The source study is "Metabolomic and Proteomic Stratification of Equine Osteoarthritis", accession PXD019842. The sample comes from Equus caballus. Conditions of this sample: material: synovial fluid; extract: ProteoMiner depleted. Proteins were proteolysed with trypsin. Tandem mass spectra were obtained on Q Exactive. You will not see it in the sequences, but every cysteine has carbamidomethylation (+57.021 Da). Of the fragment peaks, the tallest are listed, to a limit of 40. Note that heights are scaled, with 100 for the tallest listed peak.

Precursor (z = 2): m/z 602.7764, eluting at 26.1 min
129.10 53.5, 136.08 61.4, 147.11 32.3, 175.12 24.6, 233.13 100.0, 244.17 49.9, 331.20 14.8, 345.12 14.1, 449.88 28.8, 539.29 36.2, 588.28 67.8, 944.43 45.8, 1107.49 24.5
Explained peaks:
147.11: y1
244.17: y2
331.20: y3
588.28: y5
944.43: y9
1107.49: y10
129.10: y1-H2O
233.13: a2
345.12: internal PCS
136.08: imm. Y
Candidate sequences:
  PYGNNAPCSPK (prob. 0.99)
PTMs: only the fixed ones
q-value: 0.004
Protein match: C4a anaphylatoxin (LOC100059239, A0A9L0R7H5)
Position in protein: 61-71
Precursor neutral mass: 1203.538 Da